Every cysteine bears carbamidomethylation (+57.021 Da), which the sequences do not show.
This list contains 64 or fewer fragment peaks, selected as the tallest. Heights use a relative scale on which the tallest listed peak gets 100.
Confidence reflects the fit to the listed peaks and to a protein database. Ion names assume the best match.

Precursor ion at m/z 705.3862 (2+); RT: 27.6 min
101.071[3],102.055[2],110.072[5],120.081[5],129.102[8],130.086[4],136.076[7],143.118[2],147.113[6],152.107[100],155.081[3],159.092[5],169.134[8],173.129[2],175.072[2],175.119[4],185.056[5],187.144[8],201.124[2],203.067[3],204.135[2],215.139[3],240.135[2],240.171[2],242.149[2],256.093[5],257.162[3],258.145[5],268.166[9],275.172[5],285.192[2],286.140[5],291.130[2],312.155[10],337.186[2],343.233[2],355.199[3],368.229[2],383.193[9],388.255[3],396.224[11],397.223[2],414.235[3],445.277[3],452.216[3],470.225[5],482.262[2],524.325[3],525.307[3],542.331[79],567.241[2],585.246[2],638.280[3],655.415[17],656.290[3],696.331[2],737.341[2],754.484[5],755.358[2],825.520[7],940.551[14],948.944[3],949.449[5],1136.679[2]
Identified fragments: 147.11 y1, 275.17 y2, 388.26 y3, 445.28 y4, 542.33 y5, 655.42 y6, 754.48 y7, 825.52 y8, 940.55 y9, 203.07 b2, 470.23 b4, 656.29 b6, 755.36 b7, 129.10 y1-H2O, 130.09 y1-NH3, 257.16 y2-H2O, 258.15 y2-NH3, 525.31 y5-NH3, 185.06 b2-H2O, 256.09 b3-H2O, 452.22 b4-H2O, 567.24 b5-H2O, 638.28 b6-H2O, 737.34 b7-H2O, 175.07 a2, 155.08 internal PG, 240.17 internal AK[Crotonyl]-CO, 242.15 internal LQ, 268.17 internal AK[Crotonyl], 286.14 internal DAV, 312.16 internal K[Crotonyl]D, 337.19 internal SAK[Crotonyl]-H2O, 355.20 internal SAK[Crotonyl], 383.19 internal AK[Crotonyl]D, 396.22 internal PGLQ, 482.26 internal K[Crotonyl]DAV, 101.07 immonium Q
Sequences that fit:
  DSAK[Crotonyl]DAVIPGLQK (99%)
PTMs: crotonylation on K4; Molecular formula: C62H104N16O21; Theoretical neutral mass: 1408.7562 Da; Error: +1.2 ppm; Explained intensity: 58%; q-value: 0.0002; Source protein: Protein YihD (yihD, P0ADQ1); Residues: 58-70; Species: Escherichia coli; Order not shown by the fragments: D1-S2, A3-K4

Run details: The sample originates from Escherichia coli. The study asks whether lysine crotonylation occurs in Escherichia coli and how the crotonyltransferase YjgM affects polymyxin resistance through crotonylation of PmrA. Crotonylated peptides were enriched from whole-cell protein digests and analysed by LC-MS/MS. Only one wild-type run is deposited here. Recorded for this sample: material: whole-cell protein; genotype: wild type; extract: crotonyl-lysine peptide enrichment. For digestion, trypsin was used. Acquired on Q Exactive with HCD.